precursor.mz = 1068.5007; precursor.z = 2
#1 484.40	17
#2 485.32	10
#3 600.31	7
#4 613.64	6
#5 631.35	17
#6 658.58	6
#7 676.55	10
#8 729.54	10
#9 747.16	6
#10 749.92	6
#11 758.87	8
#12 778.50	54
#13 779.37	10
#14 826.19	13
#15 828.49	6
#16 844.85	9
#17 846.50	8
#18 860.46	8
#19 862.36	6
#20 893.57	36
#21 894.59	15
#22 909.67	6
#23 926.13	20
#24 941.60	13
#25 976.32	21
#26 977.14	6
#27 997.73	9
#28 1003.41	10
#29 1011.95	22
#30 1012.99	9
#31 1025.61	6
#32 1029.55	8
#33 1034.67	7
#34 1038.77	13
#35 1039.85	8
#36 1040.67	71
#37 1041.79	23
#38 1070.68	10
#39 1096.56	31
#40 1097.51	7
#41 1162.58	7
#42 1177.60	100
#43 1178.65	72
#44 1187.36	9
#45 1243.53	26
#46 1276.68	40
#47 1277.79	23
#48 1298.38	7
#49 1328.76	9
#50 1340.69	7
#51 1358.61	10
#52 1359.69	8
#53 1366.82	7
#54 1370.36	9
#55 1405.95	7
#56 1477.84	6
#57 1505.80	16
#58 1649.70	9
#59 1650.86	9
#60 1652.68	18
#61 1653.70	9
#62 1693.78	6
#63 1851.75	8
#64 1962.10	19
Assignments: y4 (484.40); y5 (631.35); y6 (778.50); y6 M+1 (779.37); b9 (860.46); y7 (893.57); y7 M+1 (894.59); y16(2+) (926.13); b10-H2O (941.60); y18(2+) (1011.95); y8 (1040.67); y8 M+1 (1041.79); b11 (1096.56); b11 M+1 (1097.51); y9 (1177.60); y9 M+1 (1178.65); b12 (1243.53); y10 (1276.68); y10 M+1 (1277.79); b13-H2O (1340.69); b13 (1358.61); b13 M+1 (1359.69); y11 (1405.95); b14 (1505.80); y13 (1649.70); y13 M+1 (1650.86); b15 (1652.68); b15 M+1 (1653.70); b18 (1962.10)
Top hit: [Acetyl]-AATGGSDEEVHFDFFPLVR
Match confidence: 99%
Could also be: none close
Modified residues: acetylation on the N-terminus
Precursor error: -4.3 ppm
Explained intensity: 71%
Order not shown by the fragments: A2-T3, G4-S6, D7-E8, P16-V18

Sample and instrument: The study covers Triticum aestivum and [Pennisetum] glaucum subsp. monodii. Comparative physiological and proteomic study of drought stress responses in drought-tolerant and susceptible genotypes of pearl millet (843-22B, ICTP8203) and wheat (White Fife, TRI 5630). Roots, leaves and seeds were collected from well-watered control and drought-stressed plants with four biological replicates per condition to define stay-green and senescence proteome signatures. Recorded for this sample: extract: total protein, SDS-PAGE pre-fractionated, in-gel tryptic digest. For digestion, trypsin was used. The instrument in this experiment was LTQ Orbitrap Elite; ions were fragmented by CID. Fragments were measured at unit resolution, so match them within 0.5 m/z.